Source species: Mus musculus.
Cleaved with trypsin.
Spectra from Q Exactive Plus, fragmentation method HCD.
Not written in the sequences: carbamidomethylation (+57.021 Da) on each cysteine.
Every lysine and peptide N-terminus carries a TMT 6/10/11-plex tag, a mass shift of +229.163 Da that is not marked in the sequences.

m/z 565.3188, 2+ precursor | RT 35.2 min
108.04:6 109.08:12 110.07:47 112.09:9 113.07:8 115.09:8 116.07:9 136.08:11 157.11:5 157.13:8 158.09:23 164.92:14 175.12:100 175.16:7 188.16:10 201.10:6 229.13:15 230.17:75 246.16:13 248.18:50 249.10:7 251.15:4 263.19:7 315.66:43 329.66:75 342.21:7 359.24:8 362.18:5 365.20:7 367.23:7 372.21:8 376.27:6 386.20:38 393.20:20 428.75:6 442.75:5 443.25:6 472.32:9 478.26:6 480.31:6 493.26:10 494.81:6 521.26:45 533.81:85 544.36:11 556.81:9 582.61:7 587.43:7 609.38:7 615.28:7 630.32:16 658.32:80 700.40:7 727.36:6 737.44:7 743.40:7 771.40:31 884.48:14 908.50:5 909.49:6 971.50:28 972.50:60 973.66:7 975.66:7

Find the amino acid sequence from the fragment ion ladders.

The uncharged mass of the precursor at m/z 565.3188 (2+) is 1128.623 Da.

The y-ion series, read from the C-terminus, with a start of 19.018 (water plus a proton):
y1 175.12: +156.10 = R
y2 246.16: +71.04 = A
y3 359.24: +113.08 = L/I
y4 472.32: +113.08 = L/I
y5 609.38: +137.06 = H
y6 737.44: +128.06 = Q
The last y ion falls 392.19 short of MH+, which corresponds to M(+31.99) with the terminal +229.16

Here is the b series, read from the N-terminus and starting from a proton (1.007):
b1 393.20: +392.19 = M(+31.99) with the terminal +229.16
b2 521.26: +128.06 = Q
b3 658.32: +137.06 = H
b4 771.40: +113.08 = L/I
b5 884.48: +113.08 = L/I
Subtract the last b ion from the whole peptide (MH+, less water): 227.14 = a gap that could be A + R, or L/I + N, or Q + V

Peptide: M[Dioxidation]QHLIAR | calculated mass: 1128.628 Da. Note that the steps do not separate L from I.

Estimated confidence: 0.90
Matched peaks:
m/z 175.12: y1
m/z 658.32: b3
m/z 230.17: intact tag
m/z 110.07: H immonium
m/z 521.26: b2
m/z 386.20: b4²⁺
m/z 771.40: b4
m/z 158.09: y1-NH3
m/z 393.20: b1
m/z 630.32: a3
m/z 229.13: y2-NH3
m/z 884.48: b5
m/z 246.16: y2
m/z 493.26: a2
m/z 472.32: y4
m/z 556.81: p-NH3²⁺
m/z 112.09: R-NH3 immonium
m/z 359.24: y3
m/z 743.40: a4
m/z 609.38: y5
m/z 737.44: y6
m/z 365.20: a1
m/z 342.21: y3-NH3
m/z 478.26: b6²⁺
m/z 442.75: b5²⁺
m/z 157.11: y1-H2O
m/z 251.15: internal HL